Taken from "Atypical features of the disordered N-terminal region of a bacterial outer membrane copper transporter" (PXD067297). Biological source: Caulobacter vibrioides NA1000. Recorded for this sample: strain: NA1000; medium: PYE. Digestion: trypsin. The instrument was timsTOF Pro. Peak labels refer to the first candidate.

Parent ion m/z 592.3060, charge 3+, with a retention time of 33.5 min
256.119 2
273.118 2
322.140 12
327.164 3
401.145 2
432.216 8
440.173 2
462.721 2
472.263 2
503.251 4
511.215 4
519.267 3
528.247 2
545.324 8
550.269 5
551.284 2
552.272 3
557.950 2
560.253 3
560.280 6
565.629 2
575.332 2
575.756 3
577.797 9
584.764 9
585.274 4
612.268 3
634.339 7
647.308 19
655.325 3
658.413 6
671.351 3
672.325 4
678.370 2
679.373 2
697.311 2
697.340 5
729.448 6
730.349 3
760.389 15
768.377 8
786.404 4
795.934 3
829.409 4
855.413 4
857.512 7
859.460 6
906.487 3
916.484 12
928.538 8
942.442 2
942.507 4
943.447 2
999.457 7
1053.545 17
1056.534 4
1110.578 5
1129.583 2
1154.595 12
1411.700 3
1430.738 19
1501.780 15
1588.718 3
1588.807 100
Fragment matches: 432.216: y4, 503.251: y5 +A, 560.280: y6 +G, 647.308: y7 +S, 760.389: y8 +L, 859.460: y9 +V, 916.484: y10 +G, 1053.545: y11 +H, 1154.595: y12 +T, 577.797: y12²⁺, 634.339: y13²⁺ +I, 1430.738: y14 +Y, 1501.780: y15 +A, 1588.807: y16 +S, 273.118: y2-NH3, 786.404: y16-NH3²⁺, 327.164: b4-H2O, 1110.578: b11-H2O, 322.140: SAY internal
Leading candidate: SVSAYITHGVLSGAAADR (confident, 99%)
Formula: C76H123N23O26
Matched intensity: 63%
Bond coverage: 13 of 17
Protein's organism: Caulobacter vibrioides
Order not fixed by the main ion series: S1-V2, A15-R18
Further peaks fit a co-eluting peptide: WGSSAFNNFR/2 at m/z 593.27, with 550.269: y4, 697.340: y5, 768.377: y6, 855.413: y7, 942.442: y8, 999.457: y9